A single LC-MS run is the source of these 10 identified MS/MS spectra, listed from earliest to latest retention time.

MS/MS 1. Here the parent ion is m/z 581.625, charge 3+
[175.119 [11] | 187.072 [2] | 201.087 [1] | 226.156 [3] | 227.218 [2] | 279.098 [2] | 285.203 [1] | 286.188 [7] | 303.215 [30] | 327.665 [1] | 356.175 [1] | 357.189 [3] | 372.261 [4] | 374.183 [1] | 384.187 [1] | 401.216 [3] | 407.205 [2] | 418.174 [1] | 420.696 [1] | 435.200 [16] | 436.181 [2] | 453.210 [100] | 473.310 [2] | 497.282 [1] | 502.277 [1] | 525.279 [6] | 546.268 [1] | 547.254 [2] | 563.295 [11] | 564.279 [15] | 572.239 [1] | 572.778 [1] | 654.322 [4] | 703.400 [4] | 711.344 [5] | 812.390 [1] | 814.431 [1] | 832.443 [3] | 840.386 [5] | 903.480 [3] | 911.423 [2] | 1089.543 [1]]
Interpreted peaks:
372.261 → y3
473.310 → y4
703.400 → y6
832.443 → y7
903.480 → y8
1089.543 → y10
357.189 → b3
525.279 → b5
654.322 → b6
327.665 → b6++
711.344 → b7
356.175 → b7++
840.386 → b8
420.696 → b8++
911.423 → b9
814.431 → y7-H2O
497.282 → a5
812.390 → a8
Putative peptide: REAPAEGEAETETPKK
How sure: almost certain, 99%
Other contenders: n/a
Modifications: none | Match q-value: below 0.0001 | Protein: Nucleolar protein 58 (nop58, Q6P6X6) | Measured neutral mass: 1741.853 Da

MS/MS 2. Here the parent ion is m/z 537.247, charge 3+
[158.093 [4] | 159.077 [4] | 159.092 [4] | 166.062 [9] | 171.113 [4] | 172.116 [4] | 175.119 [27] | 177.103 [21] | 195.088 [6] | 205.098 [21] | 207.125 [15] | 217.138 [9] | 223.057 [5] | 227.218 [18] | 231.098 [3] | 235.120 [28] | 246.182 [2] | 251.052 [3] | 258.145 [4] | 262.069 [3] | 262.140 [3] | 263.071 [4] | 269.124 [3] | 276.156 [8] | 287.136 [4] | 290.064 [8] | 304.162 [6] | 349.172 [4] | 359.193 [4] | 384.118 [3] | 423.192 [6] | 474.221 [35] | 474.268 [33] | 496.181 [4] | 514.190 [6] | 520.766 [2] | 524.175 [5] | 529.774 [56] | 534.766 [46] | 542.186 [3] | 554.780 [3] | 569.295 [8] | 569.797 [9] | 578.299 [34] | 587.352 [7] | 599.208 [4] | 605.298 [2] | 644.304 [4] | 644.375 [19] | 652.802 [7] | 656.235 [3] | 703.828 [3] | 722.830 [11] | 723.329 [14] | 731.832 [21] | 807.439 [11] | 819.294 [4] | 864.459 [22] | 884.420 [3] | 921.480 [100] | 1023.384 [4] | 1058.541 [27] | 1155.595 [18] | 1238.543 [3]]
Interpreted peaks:
175.119 → y1
304.162 → y2
474.268 → y4
587.352 → y5
644.375 → y6
807.439 → y7
864.459 → y8
921.480 → y9
1058.541 → y10
529.774 → y10++
1155.595 → y11
578.299 → y11++
652.802 → y12++
731.832 → y14++
205.098 → b2
1023.384 → b10
158.093 → y1-NH3
287.136 → y2-NH3
520.766 → y10-H2O++
569.295 → y11-H2O++
722.830 → y14-H2O++
177.103 → a2
159.077 → internal-GT
171.113 → internal-GL
195.088 → internal-HG
207.125 → internal-PH-CO
223.057 → internal-TC[+45.9877]-CO
235.120 → internal-PH
251.052 → internal-TC[+45.9877]
384.118 → internal-C[+45.9877]PH
569.797 → y11-H2O++ iso1
723.329 → y14-H2O++ iso1
Putative peptide: FGTC[+45.9877]PHGGYGLGLER
How sure: highly likely, 90%
Other contenders: n/a
Protein: Asparagine--tRNA ligase, cytoplasmic (nars1, A0A8N7TDX3) | Measured neutral mass: 1608.719 Da

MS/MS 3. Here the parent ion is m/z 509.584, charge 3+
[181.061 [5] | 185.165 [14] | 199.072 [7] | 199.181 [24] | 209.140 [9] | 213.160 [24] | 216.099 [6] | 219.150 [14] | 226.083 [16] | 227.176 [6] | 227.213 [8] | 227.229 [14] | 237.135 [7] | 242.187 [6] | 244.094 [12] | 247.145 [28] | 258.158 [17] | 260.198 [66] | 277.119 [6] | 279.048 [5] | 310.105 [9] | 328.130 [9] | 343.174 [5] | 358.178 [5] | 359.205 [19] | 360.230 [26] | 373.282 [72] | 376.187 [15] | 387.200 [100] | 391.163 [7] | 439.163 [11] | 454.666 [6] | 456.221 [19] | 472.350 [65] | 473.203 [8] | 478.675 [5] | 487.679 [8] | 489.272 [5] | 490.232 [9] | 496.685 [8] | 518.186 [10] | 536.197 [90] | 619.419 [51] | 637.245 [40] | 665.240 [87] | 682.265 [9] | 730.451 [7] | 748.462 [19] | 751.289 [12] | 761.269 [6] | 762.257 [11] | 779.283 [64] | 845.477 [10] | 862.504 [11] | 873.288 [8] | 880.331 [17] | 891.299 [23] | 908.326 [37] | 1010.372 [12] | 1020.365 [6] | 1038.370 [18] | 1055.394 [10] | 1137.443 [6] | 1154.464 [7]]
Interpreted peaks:
260.198 → y2
373.282 → y3
472.350 → y4
619.419 → y5
748.462 → y6
862.504 → y7
258.158 → b2
387.200 → b3
536.197 → b4
665.240 → b5
779.283 → b6
908.326 → b7
454.666 → b7++
1055.394 → b8
1154.464 → b9
242.187 → y2-H2O
730.451 → y6-H2O
845.477 → y7-NH3
518.186 → b4-H2O
761.269 → b6-H2O
762.257 → b6-NH3
891.299 → b7-NH3
1038.370 → b8-NH3
1137.443 → b9-NH3
359.205 → a3
637.245 → a5
751.289 → a6
880.331 → a7
185.165 → internal-VL-CO
199.181 → internal-LI-CO
213.160 → internal-VL
216.099 → internal-EN-CO
219.150 → internal-FV-CO
226.083 → internal-EN-H2O
227.176 → internal-LI
244.094 → internal-EN
247.145 → internal-FV
277.119 → internal-EF
279.048 → internal-EC[+45.9877]
358.178 → internal-EFV-H2O
360.230 → internal-FVL
376.187 → internal-EFV
391.163 → internal-NEF
489.272 → internal-EFVL
490.232 → internal-NEFV
Putative peptide: RTEC[+45.9877]ENEFVLIK
How sure: highly likely, 90%
Other contenders: n/a
Protein: Keratin, type II cytoskeletal 8 (krt8, Q6NWF6) | Measured neutral mass: 1525.730 Da

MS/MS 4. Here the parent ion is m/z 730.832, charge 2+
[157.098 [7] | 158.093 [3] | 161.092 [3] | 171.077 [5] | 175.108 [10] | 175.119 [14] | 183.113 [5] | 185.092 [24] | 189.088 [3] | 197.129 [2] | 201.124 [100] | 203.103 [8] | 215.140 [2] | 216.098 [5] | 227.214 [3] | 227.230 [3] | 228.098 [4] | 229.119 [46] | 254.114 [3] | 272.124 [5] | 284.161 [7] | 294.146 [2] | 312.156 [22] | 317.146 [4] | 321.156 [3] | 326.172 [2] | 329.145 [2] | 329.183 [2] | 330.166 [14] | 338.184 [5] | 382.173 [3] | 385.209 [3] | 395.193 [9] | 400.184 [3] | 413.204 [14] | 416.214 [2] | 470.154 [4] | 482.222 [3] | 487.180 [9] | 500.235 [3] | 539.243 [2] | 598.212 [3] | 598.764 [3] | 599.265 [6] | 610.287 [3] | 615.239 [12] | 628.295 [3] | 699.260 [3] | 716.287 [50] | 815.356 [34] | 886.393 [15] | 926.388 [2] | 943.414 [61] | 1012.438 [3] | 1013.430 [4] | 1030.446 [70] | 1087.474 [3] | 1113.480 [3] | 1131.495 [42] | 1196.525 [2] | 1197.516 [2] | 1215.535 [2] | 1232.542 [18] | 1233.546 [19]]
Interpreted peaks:
175.119 → y1
338.184 → y2
487.180 → y3
615.239 → y4
716.287 → y5
815.356 → y6
886.393 → y7
943.414 → y8
1030.446 → y9
1131.495 → y10
1232.542 → y11
229.119 → b2
330.166 → b3
158.093 → y1-NH3
321.156 → y2-NH3
470.154 → y3-NH3
598.212 → y4-NH3
699.260 → y5-NH3
926.388 → y8-NH3
1012.438 → y9-H2O
1113.480 → y10-H2O
312.156 → b3-H2O
413.204 → b4-H2O
500.235 → b5-H2O
628.295 → b7-H2O
201.124 → a2
161.092 → internal-TS-CO
171.077 → internal-TS-H2O
175.108 → internal-TT-CO
185.092 → internal-TT-H2O
189.088 → internal-TS
197.129 → internal-LT-H2O
203.103 → internal-TT
215.140 → internal-LT
216.098 → internal-SGA
317.146 → internal-TSGA
329.183 → internal-VTQ
1233.546 → y11 iso1
Putative peptide: DLTTSGAVTQC[+45.9877]YR
How sure: highly likely, 90%
Other contenders: n/a
Protein: Large ribosomal subunit protein eL20 (rpl18a, Q7ZWJ4) | Measured neutral mass: 1459.649 Da

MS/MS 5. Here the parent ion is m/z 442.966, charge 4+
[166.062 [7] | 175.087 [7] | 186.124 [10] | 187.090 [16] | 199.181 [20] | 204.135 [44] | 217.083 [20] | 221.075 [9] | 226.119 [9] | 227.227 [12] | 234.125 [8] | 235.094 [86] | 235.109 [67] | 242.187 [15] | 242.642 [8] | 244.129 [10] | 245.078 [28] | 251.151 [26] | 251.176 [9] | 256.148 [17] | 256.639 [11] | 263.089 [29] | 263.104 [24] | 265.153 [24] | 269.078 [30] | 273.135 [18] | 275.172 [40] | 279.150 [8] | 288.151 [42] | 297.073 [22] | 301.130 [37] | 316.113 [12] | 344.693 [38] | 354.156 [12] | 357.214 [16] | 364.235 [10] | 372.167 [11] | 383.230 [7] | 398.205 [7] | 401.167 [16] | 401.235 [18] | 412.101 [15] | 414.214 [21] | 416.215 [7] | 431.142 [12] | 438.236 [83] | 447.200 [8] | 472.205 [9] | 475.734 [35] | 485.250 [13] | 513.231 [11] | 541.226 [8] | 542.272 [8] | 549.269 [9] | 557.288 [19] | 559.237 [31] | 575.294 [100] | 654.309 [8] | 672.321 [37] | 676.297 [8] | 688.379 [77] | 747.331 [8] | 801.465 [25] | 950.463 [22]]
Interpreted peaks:
204.135 → y2
275.172 → y3
438.236 → y4
575.294 → y5
288.151 → y5++
688.379 → y6
344.693 → y6++
801.465 → y7
401.235 → y7++
950.463 → y8
475.734 → y8++
549.269 → y9++
242.187 → b2
357.214 → b3
557.288 → b5
279.150 → b5++
672.321 → b6
186.124 → y2-H2O
654.309 → b6-H2O
217.083 → internal-DE-CO
235.094 → internal-C[+45.9877]I-CO
235.109 → internal-YA
244.129 → internal-KD
245.078 → internal-DE
251.151 → internal-IH
263.089 → internal-C[+45.9877]I
263.104 → internal-DF
269.078 → internal-FC[+45.9877]-CO
273.135 → internal-HY-CO
297.073 → internal-FC[+45.9877]
301.130 → internal-HY
316.113 → internal-DEA
364.235 → internal-IIH
372.167 → internal-HYA
412.101 → internal-DFC[+45.9877]
414.214 → internal-IHY
431.142 → internal-DEAD
485.250 → internal-IHYA
513.231 → internal-C[+45.9877]IIH
Putative peptide: LKDEADFC[+45.9877]IIHYAGK
How sure: highly likely, 90%
Other contenders: n/a
Protein: Myosin-9 isoform X1 (myh9b, A0AC58J082) | Measured neutral mass: 1767.835 Da

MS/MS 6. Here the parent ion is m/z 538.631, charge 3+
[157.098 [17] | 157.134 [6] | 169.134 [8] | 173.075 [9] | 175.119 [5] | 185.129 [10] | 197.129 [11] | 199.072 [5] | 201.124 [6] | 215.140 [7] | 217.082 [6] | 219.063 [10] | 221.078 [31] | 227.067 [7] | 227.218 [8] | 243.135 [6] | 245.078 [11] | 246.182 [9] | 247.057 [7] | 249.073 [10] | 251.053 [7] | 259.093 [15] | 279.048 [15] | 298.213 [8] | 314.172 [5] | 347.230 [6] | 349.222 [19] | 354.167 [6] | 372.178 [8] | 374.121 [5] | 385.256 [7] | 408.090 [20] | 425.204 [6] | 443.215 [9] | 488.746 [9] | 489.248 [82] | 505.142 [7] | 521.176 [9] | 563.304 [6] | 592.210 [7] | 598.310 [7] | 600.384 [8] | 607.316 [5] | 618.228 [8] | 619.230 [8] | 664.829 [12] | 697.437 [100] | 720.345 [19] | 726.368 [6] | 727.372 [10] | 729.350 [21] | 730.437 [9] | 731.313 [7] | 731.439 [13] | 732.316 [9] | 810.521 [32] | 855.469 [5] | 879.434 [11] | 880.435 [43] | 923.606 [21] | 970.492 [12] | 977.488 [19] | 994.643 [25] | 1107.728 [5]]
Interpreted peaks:
175.119 → y1
385.256 → y3
600.384 → y5
697.437 → y6
349.222 → y6++
810.521 → y7
923.606 → y8
994.643 → y9
1107.728 → y10
249.073 → b2
221.078 → a2
298.213 → internal-IAI
314.172 → internal-EIA
354.167 → internal-EEI-H2O
372.178 → internal-EEI
408.090 → internal-C[+45.9877]EE
443.215 → internal-EEIA
521.176 → internal-C[+45.9877]EEI
Putative peptide: VC[+45.9877]EEIAIIPSKPLR
How sure: highly likely, 90%
Other contenders: n/a
Protein: Small ribosomal subunit protein eS17 (rps17, Q6P6F0) | Measured neutral mass: 1612.871 Da

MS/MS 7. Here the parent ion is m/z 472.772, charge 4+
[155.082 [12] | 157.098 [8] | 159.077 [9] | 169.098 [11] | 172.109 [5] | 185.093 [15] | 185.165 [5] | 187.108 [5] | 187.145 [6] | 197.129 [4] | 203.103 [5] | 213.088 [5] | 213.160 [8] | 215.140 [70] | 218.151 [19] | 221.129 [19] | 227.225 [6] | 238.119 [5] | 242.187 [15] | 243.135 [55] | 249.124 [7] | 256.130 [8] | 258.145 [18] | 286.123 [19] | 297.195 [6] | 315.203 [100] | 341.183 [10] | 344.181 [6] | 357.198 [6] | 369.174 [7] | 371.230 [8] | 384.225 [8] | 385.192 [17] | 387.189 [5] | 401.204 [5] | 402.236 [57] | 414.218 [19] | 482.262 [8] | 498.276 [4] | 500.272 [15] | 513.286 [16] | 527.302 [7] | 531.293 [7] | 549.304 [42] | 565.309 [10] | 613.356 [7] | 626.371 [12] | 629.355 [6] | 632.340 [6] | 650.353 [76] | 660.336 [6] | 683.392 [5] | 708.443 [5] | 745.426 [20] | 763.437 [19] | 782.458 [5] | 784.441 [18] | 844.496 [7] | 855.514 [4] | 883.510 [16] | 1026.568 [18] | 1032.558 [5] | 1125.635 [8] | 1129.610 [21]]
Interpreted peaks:
218.151 → y2
315.203 → y3
402.236 → y4
549.304 → y5
650.353 → y6
763.437 → y7
243.135 → b2
344.181 → b3
401.204 → b4
500.272 → b5
613.356 → b6
371.230 → b7++
1026.568 → b10
1125.635 → b11
297.195 → y3-H2O
384.225 → y4-H2O
531.293 → y5-H2O
632.340 → y6-H2O
745.426 → y7-H2O
844.496 → y8-H2O
1032.558 → y10-H2O
1129.610 → y11-H2O
565.309 → y11-H2O++
629.355 → y12-H2O++
482.262 → b5-H2O
215.140 → a2
155.082 → internal-PG
157.098 → internal-GV
159.077 → internal-TG
169.098 → internal-PA
185.093 → internal-SP
185.165 → internal-VL-CO
213.160 → internal-VL
221.129 → internal-TF-CO
238.119 → internal-SPA-H2O
242.187 → internal-LK
249.124 → internal-TF
256.130 → internal-SPA
258.145 → internal-TGV
286.123 → internal-PGM
385.192 → internal-PGMV
387.189 → internal-ETGV
414.218 → internal-KPGM
498.276 → internal-PGMVL
Putative peptide: IETGVLKPGMVLTFSPAK
How sure: almost certain, 99%
Other contenders: n/a
Modifications: none | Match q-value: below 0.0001 | Protein: Elongation factor 1-alpha (eef1a1l3, Q7ZWA1) | Measured neutral mass: 1887.059 Da

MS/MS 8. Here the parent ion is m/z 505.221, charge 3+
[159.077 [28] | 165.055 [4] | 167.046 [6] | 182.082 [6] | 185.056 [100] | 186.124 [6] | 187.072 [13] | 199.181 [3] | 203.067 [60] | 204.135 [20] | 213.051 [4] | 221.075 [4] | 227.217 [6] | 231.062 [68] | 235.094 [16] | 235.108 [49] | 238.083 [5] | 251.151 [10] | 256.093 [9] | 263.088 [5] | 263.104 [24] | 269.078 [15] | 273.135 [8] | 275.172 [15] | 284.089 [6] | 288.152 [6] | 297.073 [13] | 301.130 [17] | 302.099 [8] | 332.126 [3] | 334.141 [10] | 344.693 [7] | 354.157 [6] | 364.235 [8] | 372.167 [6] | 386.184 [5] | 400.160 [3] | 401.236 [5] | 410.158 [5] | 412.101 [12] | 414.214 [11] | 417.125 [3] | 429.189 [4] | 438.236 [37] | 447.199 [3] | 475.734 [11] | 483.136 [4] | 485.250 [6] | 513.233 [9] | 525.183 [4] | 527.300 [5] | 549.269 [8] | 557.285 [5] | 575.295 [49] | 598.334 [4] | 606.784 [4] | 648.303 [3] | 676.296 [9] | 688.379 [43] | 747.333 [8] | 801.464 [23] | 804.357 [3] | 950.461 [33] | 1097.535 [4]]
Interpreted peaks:
204.135 → y2
275.172 → y3
438.236 → y4
575.295 → y5
288.152 → y5++
688.379 → y6
344.693 → y6++
801.464 → y7
401.236 → y7++
950.461 → y8
475.734 → y8++
1097.535 → y9
549.269 → y9++
606.784 → y10++
231.062 → b2
302.099 → b3
417.125 → b4
186.124 → y2-H2O
213.051 → b2-H2O
284.089 → b3-H2O
203.067 → a2
159.077 → internal-DA-CO
187.072 → internal-DA
235.094 → internal-C[+45.9877]I-CO
235.108 → internal-YA
251.151 → internal-IH
263.088 → internal-C[+45.9877]I
263.104 → internal-DF
269.078 → internal-FC[+45.9877]-CO
273.135 → internal-HY-CO
297.073 → internal-FC[+45.9877]
301.130 → internal-HY
334.141 → internal-ADF
364.235 → internal-IIH
372.167 → internal-HYA
410.158 → internal-FC[+45.9877]I
412.101 → internal-DFC[+45.9877]
414.214 → internal-IHY
429.189 → internal-HYAG
483.136 → internal-ADFC[+45.9877]
485.250 → internal-IHYA
513.233 → internal-C[+45.9877]IIH
525.183 → internal-DFC[+45.9877]I
527.300 → internal-IIHY
Putative peptide: DDADFC[+45.9877]IIHYAGK
How sure: highly likely, 90%
Other contenders: n/a
Protein: Myosin-9a isoform X1 (myh9a, A0A8M2BD16) | Measured neutral mass: 1512.641 Da

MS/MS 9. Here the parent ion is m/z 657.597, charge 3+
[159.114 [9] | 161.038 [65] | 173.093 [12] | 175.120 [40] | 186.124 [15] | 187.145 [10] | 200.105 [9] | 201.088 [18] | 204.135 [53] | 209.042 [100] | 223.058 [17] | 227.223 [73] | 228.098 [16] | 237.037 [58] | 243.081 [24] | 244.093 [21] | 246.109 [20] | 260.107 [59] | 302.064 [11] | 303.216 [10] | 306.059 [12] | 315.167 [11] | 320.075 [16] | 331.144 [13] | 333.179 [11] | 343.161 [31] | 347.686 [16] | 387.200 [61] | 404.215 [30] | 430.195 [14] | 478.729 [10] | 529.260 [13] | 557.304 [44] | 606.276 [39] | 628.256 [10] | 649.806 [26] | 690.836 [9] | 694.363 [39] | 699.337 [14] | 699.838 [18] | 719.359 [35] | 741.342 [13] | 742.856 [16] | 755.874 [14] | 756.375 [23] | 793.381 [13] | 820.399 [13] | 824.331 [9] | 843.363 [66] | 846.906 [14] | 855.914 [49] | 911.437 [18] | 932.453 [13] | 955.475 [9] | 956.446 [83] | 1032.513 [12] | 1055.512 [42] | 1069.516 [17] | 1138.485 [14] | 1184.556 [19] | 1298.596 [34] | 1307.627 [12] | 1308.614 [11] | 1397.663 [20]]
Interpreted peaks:
175.120 → y1
387.200 → y3
557.304 → y5
694.363 → y6
347.686 → y6++
843.363 → y7
956.446 → y8
478.729 → y8++
1055.512 → y9
1184.556 → y10
1298.596 → y11
649.806 → y11++
1397.663 → y12
699.337 → y12++
742.856 → y13++
793.381 → y14++
237.037 → b2
209.042 → a2
244.093 → internal-NE
343.161 → internal-VNE
430.195 → internal-SVNE
699.838 → y12++ iso1
Putative peptide: SC[+45.9877]C[+45.9877]TSVNEVIC[+45.9877]HGIPDR
How sure: highly likely, 90%
Other contenders: n/a
Protein: Methionine aminopeptidase 1 (metap1, Q4QRK0) | Measured neutral mass: 1969.769 Da

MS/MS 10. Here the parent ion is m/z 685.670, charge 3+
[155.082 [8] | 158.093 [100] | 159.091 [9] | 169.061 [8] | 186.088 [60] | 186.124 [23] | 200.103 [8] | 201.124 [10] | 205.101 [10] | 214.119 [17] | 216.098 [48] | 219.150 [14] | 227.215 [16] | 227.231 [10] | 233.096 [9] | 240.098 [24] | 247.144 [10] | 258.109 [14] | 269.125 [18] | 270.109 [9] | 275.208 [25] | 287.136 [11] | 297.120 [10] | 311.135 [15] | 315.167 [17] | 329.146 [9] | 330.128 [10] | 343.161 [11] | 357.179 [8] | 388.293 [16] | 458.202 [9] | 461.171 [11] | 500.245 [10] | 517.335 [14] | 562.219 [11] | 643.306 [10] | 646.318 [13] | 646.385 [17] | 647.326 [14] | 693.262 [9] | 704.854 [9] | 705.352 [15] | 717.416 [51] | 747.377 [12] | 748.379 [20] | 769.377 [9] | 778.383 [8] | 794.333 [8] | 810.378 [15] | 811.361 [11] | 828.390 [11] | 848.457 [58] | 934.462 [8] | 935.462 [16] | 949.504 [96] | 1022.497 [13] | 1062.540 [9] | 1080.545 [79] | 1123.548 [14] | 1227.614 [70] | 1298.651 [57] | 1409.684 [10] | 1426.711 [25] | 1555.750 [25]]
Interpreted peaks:
275.208 → y2
388.293 → y3
517.335 → y4
717.416 → y6
848.457 → y7
949.504 → y8
1080.545 → y9
1227.614 → y10
1298.651 → y11
1426.711 → y12
1555.750 → y13
778.383 → y13++
935.462 → y16++
186.088 → b2
287.136 → b3
500.245 → b5
828.390 → b8
1062.540 → y9-H2O
1409.684 → y12-NH3
704.854 → y12-H2O++
705.352 → y12-NH3++
769.377 → y13-H2O++
169.061 → b2-NH3
269.125 → b3-H2O
270.109 → b3-NH3
810.378 → b8-H2O
811.361 → b8-NH3
158.093 → a2
186.124 → internal-NV-CO
200.103 → internal-QA
205.101 → internal-MT-CO
214.119 → internal-NV
216.098 → internal-TN
233.096 → internal-MT
240.098 → internal-EQ-H2O
258.109 → internal-EQ
311.135 → internal-EQA-H2O
315.167 → internal-TNV
329.146 → internal-EQA
330.128 → internal-AEE
343.161 → internal-NVE
357.179 → internal-VEQ
461.171 → internal-MAEE
Putative peptide: NATNVEQAFMTMAEEIKK
How sure: almost certain, 99%
Other contenders: n/a
Modifications: none | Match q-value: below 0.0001 | Protein: RAB1B, member RAS oncogene family b (rab1bb, Q4V984) | Measured neutral mass: 2053.988 Da

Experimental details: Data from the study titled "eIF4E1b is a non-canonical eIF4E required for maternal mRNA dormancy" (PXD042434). This sample is of Danio rerio origin. Digestion enzyme: trypsin. The spectra were recorded with HCD fragmentation.